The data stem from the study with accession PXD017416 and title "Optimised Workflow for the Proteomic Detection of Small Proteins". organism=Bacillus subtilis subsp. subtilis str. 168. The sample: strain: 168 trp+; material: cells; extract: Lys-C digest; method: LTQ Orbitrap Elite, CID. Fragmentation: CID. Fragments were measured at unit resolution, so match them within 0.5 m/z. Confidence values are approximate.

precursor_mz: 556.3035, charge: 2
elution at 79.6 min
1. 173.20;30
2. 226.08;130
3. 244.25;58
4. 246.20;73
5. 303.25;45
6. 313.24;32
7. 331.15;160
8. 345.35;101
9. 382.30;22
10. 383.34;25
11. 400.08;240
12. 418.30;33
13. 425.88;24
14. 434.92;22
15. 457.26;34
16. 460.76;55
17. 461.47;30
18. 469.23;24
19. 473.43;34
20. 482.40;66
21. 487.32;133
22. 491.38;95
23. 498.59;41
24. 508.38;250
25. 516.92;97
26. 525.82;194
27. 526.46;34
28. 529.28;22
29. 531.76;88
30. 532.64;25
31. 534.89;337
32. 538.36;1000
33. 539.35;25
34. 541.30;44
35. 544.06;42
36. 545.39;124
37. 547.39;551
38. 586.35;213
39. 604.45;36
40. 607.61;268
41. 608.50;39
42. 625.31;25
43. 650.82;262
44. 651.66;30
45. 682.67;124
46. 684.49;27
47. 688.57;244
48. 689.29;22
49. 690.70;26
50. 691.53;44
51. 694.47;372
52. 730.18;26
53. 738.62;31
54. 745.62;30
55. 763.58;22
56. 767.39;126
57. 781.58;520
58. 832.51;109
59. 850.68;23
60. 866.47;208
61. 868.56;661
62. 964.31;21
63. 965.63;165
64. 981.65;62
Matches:
1) [Carbamyl]-SLSSSVYVVK, 90%
PTMs: carbamylation on the N-terminus
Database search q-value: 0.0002
Protein: Succinate--CoA ligase [ADP-forming] subunit beta (sucC, P80886)
Position in protein: 37-46
Measured neutral mass: 1110.592 Da
Residues the ladder does not order: none
Peaks accounted for:
868.56  y8
547.39  parent-H2O(2+)
781.58  y7
694.47  y6
607.61  y5
508.38  y4
586.35  b6-H2O
866.47  b8
965.63  b9
331.15  b3
487.32  b5-H2O
226.08  b2-H2O
767.39  b7
345.35  y3
491.38  y4-NH3 or y9(2+)
246.20  y2
981.65  y9
244.25  b2
303.25  a3
608.50  y5 13C
604.45  b6
418.30  b4
313.24  b3-H2O
763.58  y7-H2O
434.92  y8(2+)